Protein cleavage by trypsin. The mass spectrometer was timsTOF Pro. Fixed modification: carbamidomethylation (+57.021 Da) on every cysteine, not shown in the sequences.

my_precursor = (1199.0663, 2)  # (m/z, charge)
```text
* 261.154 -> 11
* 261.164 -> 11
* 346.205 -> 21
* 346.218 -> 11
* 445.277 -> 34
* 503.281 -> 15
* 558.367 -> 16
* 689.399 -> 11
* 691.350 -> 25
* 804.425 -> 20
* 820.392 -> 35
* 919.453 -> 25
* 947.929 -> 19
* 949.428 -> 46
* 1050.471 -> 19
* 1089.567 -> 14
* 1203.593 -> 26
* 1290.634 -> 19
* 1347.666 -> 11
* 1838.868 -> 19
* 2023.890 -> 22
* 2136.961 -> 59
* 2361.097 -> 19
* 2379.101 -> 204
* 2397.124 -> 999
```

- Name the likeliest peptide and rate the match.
  FIIEGMEETGSNGLDDMIVAQK
Estimated probability: 0.99

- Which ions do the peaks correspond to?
  346.205 [y3] | 445.277 [y4] | 558.367 [y5] | 689.399 [y6] | 804.425 [y7] | 919.453 [y8] | 1089.567 [y10] | 1203.593 [y11] | 1290.634 [y12] | 1347.666 [y13] | 947.929 [y18²⁺] | 2023.890 [y19] | 2136.961 [y20] | 261.164 [b2] | 503.281 [b4] | 691.350 [b6] | 820.392 [b7] | 949.428 [b8] | 1050.471 [b9] | 2397.124 [precursor]

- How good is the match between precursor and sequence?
  Calculated m/z: 1199.0693; error: -2.5 ppm.

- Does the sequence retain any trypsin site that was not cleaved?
  There are none.

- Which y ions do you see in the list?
  y3, y4, y5, y6, y7, y8, y10, y11, y12, y13, y18, y19 and y20.